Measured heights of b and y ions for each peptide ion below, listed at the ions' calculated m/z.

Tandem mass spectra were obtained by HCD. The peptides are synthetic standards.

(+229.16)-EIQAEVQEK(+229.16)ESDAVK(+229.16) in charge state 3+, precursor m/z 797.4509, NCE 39
359.213 100 b(1)
376.276 66 y(1)
472.297 43 b(2)
475.344 17 y(2)
546.381 66 y(3)
600.355 46 b(3)
617.874 15 y(7)^2
661.408 8 y(4)
671.393 26 b(4)
682.395 6 y(8)^2
746.425 7 y(9)^2
748.440 18 y(5)
757.435 5 b(9)^2
795.959 8 y(10)^2
800.435 44 b(5)
821.956 6 b(10)^2
860.480 4 y(11)^2
865.472 2 b(11)^2
877.483 13 y(6)
895.999 6 y(12)^2
899.504 16 b(6)
922.986 26 b(12)^2
958.504 6 b(13)^2
960.028 4 y(13)^2
1008.039 5 b(14)^2
1016.570 5 y(14)^2
1027.562 8 b(7)
1156.605 7 b(8)
1234.741 2 y(7)
1363.783 2 y(8)

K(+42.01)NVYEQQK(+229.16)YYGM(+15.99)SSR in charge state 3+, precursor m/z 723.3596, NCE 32
175.119 7 y(1)
262.151 5 y(2)
285.156 94 b(2)
349.183 5 y(3)
384.224 63 b(3)
547.287 5 b(4)
553.240 17 y(5)
618.816 21 y(8)^2
645.356 5 b(8)^2
676.330 8 b(5)
682.845 22 y(9)^2
716.303 15 y(6)
746.874 41 y(10)^2
804.389 3 b(6)
811.396 49 y(11)^2
879.367 13 y(7)
892.927 100 y(12)^2
910.448 68 b(12)^2
942.462 51 y(13)^2
999.483 26 y(14)^2

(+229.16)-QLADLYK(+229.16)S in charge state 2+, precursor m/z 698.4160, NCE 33
358.229 75 b(1)
463.308 23 y(2)
471.313 43 b(2)
542.350 22 b(3)
626.371 24 y(3)
645.895 90 b(7)^2
657.377 100 b(4)
739.455 81 y(4)
770.461 24 b(5)
854.482 26 y(5)
925.519 41 y(6)
933.524 21 b(6)
1038.603 43 y(7)

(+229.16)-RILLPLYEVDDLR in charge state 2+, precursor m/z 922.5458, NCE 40
175.119 32 y(1)
288.203 100 y(2)
386.271 15 b(1)
403.230 15 y(3)
468.334 7 b(6)^2
499.355 4 b(2)
518.257 1 y(4)
549.865 5 b(7)^2
612.439 6 b(3)
614.387 10 b(8)^2
617.325 6 y(5)
663.921 1 b(9)^2
721.434 3 b(10)^2
725.523 7 b(4)
778.948 5 b(11)^2
909.431 2 y(7)
935.660 4 b(6)
1022.515 1 y(8)
1098.724 2 b(7)
1119.568 13 y(9)
1227.766 7 b(8)
1232.652 4 y(10)
1345.736 5 y(11)
1441.862 9 b(10)
1458.820 7 y(12)
1556.889 14 b(11)

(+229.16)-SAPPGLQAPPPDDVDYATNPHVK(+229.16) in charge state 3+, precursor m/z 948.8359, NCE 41
306.705 18 y(3)^2
317.202 32 b(1)
355.232 9 y(4)^2
376.276 75 y(1)
388.239 100 b(2)
475.344 70 y(2)
485.292 19 b(3)
582.345 1 b(4)
612.403 27 y(3)
639.366 91 b(5)
709.456 72 y(4)
752.450 44 b(6)
823.499 6 y(5)
850.428 1 y(13)^2
880.509 36 b(7)
898.954 5 y(14)^2
924.546 9 y(6)
951.546 18 b(8)
995.584 5 y(7)
1158.647 4 y(8)
1273.674 2 y(9)

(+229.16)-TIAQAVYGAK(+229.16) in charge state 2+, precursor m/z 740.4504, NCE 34
331.218 59 b(1)
376.276 45 y(1)
444.302 58 b(2)
447.313 17 y(2)
504.334 63 y(3)
515.339 53 b(3)
643.398 66 b(4)
667.398 100 y(4)
714.435 76 b(5)
766.466 48 y(5)
813.503 74 b(6)
837.503 56 y(6)
965.562 33 y(7)
976.567 31 b(7)
1033.588 16 b(8)
1036.599 64 y(8)
1104.625 20 b(9)
1149.683 32 y(9)